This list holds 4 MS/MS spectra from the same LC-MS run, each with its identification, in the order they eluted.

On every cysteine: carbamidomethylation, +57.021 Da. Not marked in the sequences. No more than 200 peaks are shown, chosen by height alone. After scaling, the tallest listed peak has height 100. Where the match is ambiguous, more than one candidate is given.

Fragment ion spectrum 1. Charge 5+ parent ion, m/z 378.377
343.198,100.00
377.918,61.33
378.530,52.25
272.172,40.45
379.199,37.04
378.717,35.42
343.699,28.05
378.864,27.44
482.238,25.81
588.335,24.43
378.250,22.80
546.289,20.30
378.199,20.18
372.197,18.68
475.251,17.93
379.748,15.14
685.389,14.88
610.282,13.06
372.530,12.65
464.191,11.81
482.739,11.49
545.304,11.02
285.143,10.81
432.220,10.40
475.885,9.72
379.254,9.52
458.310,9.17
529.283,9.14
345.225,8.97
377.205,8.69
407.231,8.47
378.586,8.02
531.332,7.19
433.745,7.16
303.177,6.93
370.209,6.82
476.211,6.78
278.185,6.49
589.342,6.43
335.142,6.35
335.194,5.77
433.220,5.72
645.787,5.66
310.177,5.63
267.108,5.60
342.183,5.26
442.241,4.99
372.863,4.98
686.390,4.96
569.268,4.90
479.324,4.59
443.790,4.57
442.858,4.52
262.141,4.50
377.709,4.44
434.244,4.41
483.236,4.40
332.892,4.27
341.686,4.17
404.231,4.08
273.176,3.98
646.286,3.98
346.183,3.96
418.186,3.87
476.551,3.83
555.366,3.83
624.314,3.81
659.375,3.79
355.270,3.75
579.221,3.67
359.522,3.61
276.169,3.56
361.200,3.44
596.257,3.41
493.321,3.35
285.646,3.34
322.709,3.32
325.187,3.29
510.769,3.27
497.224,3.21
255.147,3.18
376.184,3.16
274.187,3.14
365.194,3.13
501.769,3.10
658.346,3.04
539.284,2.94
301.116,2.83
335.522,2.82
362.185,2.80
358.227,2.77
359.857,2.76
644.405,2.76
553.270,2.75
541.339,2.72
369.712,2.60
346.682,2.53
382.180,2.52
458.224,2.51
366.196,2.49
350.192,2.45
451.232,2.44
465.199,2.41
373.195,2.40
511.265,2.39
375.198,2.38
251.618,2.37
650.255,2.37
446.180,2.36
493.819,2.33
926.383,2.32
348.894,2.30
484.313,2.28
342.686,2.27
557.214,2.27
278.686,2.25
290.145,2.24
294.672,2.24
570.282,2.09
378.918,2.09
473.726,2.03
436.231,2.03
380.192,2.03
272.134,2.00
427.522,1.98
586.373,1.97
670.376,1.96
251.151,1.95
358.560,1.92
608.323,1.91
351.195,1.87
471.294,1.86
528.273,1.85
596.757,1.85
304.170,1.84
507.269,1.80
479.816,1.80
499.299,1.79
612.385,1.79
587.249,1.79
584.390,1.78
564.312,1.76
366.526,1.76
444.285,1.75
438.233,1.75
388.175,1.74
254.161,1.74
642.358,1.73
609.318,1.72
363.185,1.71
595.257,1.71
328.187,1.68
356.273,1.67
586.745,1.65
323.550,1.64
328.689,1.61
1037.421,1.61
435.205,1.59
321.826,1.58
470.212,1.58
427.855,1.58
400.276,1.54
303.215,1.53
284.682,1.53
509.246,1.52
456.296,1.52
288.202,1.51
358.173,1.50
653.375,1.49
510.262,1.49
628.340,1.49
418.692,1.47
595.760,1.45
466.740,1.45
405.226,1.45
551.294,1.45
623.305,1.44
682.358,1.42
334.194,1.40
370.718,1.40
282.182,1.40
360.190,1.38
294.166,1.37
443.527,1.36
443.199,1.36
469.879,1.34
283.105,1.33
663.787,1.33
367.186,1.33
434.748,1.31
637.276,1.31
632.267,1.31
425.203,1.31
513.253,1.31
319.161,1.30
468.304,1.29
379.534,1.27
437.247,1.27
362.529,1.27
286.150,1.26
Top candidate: VHQAACDKHDAGYYPR
Confidence: 90%
Mods: only the fixed ones
Molecular formula: C81H118N26O25S
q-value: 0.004
Order taken from the database: V1-Q3, C6-D10, A11-G12, P15-R16
Interpreted peaks: 254.16: y2-18, 255.15: y2-17, 272.17: y2, 273.18: y2 isotope, 365.19: b3, 388.18: b10^3, 436.23: b4, 507.27: b5, 637.28: b12-17^2, 645.79: b12^2, 646.29: b12^2 isotope
Probably mixed in: EHIAIHEAGR, charge 3, m/z 378.20; its peaks: 267.11: b2, 303.18: y3, 380.19: b3, 432.22: y4, 451.23: b4, 564.31: b5

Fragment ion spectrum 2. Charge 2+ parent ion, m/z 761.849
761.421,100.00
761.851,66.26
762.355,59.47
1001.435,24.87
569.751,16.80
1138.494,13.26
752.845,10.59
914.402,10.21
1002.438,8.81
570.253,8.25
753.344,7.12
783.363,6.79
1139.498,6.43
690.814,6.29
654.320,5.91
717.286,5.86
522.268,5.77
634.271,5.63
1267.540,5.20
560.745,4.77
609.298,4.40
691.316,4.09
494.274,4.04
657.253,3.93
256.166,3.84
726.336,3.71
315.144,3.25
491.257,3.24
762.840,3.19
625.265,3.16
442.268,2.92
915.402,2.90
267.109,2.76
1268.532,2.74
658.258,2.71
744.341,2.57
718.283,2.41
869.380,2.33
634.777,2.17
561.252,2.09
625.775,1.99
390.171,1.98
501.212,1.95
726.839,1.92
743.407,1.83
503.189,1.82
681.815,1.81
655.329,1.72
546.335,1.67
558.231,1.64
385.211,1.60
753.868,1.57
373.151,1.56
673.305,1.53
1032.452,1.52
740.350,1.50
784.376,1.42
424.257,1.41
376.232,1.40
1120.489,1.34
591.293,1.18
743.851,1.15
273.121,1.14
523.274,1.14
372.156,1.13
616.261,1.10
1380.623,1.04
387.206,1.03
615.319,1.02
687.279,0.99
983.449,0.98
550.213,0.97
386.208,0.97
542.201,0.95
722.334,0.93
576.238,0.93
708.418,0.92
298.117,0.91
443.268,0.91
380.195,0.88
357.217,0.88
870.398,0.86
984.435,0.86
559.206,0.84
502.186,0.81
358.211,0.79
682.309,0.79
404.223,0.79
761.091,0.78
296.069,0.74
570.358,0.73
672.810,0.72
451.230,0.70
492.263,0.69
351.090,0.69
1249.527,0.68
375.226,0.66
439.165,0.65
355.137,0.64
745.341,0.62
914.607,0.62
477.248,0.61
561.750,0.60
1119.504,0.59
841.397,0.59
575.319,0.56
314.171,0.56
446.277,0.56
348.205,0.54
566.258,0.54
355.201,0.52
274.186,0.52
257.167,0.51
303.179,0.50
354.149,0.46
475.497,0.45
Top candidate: AALEHSMEYSTQR
Confidence: 99%
Mods: none
Molecular formula: C63H99N19O23S
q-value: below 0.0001
Order taken from the database: Q12-R13
Interpreted peaks: 256.17: b3, 257.17: b3 isotope, 267.11: internal EH, 303.18: y2, 314.17: internal ALE, 380.20: internal LEH, 385.21: b4, 404.22: y3, 451.23: internal ALEH, 491.26: y4, 492.26: y4 isotope, 494.27: a5, 522.27: b5, 523.27: b5 isotope, 560.75: y9-18^2, 561.25: y9-18^2 isotope, 561.75: y9-18^2 2nd isotope, 569.75: y9^2, 570.25: y9^2 isotope, 591.29: b6-18, 609.30: b6, 625.27: y10-18^2, 634.27: y10^2, 634.78: y10^2 isotope, 654.32: y5, 655.33: y5 isotope, 681.82: y11-18^2, 690.81: y11^2, 691.32: y11^2 isotope, 722.33: b7-18, 726.34: y12^2, 726.84: y12^2 isotope, 752.85: precursor-18^2, 753.34: precursor-18^2 isotope, 761.85: precursor^2, 762.36: precursor^2 isotope, 783.36: y6, 869.38: b8, 914.40: y7, 915.40: y7 isotope, 1001.44: y8, 1002.44: y8 isotope, 1032.45: b9, 1120.49: y9-18, 1138.49: y9, 1139.50: y9 isotope, 1249.53: y10-18, 1267.54: y10, 1380.62: y11

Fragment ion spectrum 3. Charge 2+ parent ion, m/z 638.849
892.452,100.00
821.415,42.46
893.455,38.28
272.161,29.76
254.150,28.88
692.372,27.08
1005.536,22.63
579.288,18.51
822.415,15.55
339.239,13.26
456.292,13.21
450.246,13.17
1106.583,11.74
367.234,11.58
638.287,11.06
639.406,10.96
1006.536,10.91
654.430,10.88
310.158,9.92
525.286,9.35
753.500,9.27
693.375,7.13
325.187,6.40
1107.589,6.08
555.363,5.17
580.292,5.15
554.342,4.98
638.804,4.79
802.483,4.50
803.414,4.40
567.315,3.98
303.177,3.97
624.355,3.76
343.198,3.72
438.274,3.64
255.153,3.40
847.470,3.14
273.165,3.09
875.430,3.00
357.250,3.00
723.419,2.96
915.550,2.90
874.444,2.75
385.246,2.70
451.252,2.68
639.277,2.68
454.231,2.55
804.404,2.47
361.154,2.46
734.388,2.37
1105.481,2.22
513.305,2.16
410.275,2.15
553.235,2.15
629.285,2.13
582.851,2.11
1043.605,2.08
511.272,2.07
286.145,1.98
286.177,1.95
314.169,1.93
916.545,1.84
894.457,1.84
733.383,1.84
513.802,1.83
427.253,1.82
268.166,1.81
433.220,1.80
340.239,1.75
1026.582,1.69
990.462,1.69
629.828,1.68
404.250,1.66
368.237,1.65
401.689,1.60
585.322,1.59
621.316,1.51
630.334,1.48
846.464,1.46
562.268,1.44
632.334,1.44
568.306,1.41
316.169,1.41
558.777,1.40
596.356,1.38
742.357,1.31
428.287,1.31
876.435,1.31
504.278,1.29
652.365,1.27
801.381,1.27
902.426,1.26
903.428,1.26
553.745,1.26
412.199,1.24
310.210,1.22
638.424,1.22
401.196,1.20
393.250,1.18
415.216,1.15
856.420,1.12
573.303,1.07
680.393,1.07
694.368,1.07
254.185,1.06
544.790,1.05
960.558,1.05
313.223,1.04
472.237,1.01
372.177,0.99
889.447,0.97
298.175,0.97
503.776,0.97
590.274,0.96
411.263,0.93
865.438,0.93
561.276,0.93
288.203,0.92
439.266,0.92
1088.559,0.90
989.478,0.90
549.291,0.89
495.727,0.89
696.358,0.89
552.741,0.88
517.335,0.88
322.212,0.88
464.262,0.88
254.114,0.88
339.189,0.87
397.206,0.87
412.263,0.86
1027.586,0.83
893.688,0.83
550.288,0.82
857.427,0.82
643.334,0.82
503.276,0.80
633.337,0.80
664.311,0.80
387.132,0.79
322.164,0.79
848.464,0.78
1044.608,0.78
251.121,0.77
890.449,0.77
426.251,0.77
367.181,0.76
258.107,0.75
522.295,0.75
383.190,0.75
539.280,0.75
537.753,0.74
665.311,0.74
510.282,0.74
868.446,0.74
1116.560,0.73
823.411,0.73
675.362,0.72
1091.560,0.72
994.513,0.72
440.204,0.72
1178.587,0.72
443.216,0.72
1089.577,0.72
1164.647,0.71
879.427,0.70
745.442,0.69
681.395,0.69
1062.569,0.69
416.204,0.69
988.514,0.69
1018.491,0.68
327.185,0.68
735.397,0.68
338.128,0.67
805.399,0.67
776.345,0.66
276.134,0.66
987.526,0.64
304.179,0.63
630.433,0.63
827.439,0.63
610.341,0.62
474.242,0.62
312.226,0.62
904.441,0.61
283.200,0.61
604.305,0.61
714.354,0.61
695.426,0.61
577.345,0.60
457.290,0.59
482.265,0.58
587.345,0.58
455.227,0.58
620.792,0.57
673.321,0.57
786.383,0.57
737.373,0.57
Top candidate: GLTIAELEFQR
Confidence: 99%
Mods: none
Molecular formula: C57H93N15O18
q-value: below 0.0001
Order taken from the database: Q10-R11
Interpreted peaks: 254.15: b3-18, 255.15: b3-18 isotope, 268.17: internal TIA-18, 272.16: b3, 273.17: b3 isotope, 276.13: internal FQ, 286.18: internal TIA, 303.18: y2, 304.18: y2 isotope, 314.17: internal IAE, 357.25: a4, 367.23: b4-18, 368.24: b4-18 isotope, 372.18: internal ELE, 385.25: b4, 415.22: internal TIAE, 427.25: internal IAEL, 433.22: y3-17, 438.27: b5-18, 443.22: internal AELE, 450.25: y3, 451.25: y3 isotope, 503.28: y8^2, 503.78: y8^2 isotope, 544.79: y9-18^2, 561.28: y4-18, 562.27: y4-17, 567.32: b6-18, 579.29: y4, 580.29: y4 isotope, 585.32: b6, 610.34: y10^2, 680.39: b7-18, 681.40: b7-18 isotope, 692.37: y5, 693.38: y5 isotope, 821.42: y6, 822.42: y6 isotope, 823.41: y6 2nd isotope, 874.44: y7-18, 875.43: y7-17, 876.44: y7-17 isotope, 892.45: y7, 893.46: y7 isotope, 894.46: y7 2nd isotope, 987.53: y8-18, 988.51: y8-17, 1005.54: y8, 1006.54: y8 isotope, 1106.58: y9, 1107.59: y9 isotope
Probably mixed in: LAMLLTGAESLR, charge 2, m/z 637.86; its peaks: 288.20: y2, 316.17: b3, 504.28: y4, 632.33: y6, 733.38: y7, 846.46: y8

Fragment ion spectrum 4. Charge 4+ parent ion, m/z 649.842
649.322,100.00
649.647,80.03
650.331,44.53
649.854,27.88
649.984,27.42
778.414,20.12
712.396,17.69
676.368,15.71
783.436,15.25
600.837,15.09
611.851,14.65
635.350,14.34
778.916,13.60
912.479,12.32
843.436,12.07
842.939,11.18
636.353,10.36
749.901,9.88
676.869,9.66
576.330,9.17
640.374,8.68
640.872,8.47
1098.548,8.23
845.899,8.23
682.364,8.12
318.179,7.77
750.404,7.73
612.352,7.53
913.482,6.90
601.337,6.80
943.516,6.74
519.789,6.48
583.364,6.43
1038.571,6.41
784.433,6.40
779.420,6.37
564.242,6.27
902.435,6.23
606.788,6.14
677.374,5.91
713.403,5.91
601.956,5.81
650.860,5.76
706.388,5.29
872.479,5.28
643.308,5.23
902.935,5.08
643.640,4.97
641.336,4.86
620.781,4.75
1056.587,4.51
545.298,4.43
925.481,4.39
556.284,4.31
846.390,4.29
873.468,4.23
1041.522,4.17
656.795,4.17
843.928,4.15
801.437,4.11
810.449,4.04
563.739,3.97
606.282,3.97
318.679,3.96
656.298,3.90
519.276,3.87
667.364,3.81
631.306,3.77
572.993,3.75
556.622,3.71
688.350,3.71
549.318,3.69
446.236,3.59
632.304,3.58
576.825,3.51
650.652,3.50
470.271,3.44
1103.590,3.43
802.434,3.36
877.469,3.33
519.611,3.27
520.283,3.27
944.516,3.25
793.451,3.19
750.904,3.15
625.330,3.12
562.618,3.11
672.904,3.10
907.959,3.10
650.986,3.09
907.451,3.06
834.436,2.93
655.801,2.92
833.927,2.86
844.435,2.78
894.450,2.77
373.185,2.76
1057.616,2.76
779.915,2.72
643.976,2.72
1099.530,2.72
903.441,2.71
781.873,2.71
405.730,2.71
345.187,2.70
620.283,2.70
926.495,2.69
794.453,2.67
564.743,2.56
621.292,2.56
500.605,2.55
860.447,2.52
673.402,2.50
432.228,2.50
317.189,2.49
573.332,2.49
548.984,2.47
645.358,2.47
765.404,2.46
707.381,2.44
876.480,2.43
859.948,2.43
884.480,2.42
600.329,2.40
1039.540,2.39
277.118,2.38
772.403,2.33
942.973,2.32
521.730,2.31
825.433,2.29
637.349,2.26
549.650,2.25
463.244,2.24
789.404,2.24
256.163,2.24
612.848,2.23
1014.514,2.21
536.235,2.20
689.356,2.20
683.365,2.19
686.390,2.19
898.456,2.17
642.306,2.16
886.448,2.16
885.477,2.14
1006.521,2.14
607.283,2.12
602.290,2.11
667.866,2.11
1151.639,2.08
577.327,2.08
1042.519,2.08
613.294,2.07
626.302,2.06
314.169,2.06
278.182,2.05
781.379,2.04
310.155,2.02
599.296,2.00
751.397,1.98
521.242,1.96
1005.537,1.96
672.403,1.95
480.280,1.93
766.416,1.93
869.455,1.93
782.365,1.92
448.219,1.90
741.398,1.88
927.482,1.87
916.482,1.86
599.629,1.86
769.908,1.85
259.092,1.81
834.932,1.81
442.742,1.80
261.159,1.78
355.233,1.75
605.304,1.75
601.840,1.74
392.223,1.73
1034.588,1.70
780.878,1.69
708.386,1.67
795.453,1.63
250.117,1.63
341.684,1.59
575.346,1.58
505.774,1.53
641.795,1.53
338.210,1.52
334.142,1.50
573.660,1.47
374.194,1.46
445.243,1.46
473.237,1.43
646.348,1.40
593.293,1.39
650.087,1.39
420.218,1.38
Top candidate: LRAELEAEEGFEALLDKHVEAAR
Confidence: 99%
Mods: none
Molecular formula: C113H182N32O38
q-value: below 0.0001
Order taken from the database: L1-E4, A21-R23
Interpreted peaks: 259.09: internal EE, 277.12: internal FE, 314.17: internal AEL, 317.19: y3, 341.68: y6^2, 392.22: b7^2, 405.73: y7^2, 446.24: y4, 463.24: y8^2, 470.27: b4, 519.28: y14^3, 519.61: y14^3 isotope, 519.79: y9^2, 545.30: y5, 576.33: y10^2, 583.36: b5, 605.30: y16^3, 611.85: y11^2, 612.35: y11^2 isotope, 612.85: y11^2 2nd isotope, 667.36: y12-18^2, 667.87: y12-18^2 isotope, 676.37: y12^2, 676.87: y12^2 isotope, 677.37: y12^2 2nd isotope, 682.36: y6, 683.37: y6 isotope, 712.40: b6, 713.40: b6 isotope, 741.40: y13-17^2, 749.90: y13^2, 750.40: y13^2 isotope, 750.90: y13^2 2nd isotope, 766.42: b7-17, 769.91: y14-17^2, 778.41: y14^2, 778.92: y14^2 isotope, 779.42: y14^2 2nd isotope, 779.92: y14^2 3rd isotope, 783.44: b7, 784.43: b7 isotope, 810.45: y7, 833.93: y15-18^2, 834.44: y15-18^2 isotope, 834.93: y15-18^2 2nd isotope, 842.94: y15^2, 843.44: y15^2 isotope, 884.48: a8, 885.48: a8 isotope, 894.45: b8-18, 898.46: y16-18^2, 907.45: y16^2, 907.96: y16^2 isotope, 912.48: b8, 913.48: b8 isotope, 925.48: y8, 942.97: y17^2, 1038.57: y9, 1041.52: b9, 1042.52: b9 isotope, 1098.55: b10, 1151.64: y10

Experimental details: The sample originates from Myxococcus xanthus. Experimental condition: material: cells; treatment: biotin 100 µM and cephalexin 35 µg/ml; time: 4 h; medium: 1% CTT liquid medium; extract: streptavidin enrichment of biotinylated proteins, on-bead tryptic digest. The protease used was trypsin. Recorded with HCD fragmentation (instrument: Orbitrap Exploris 480).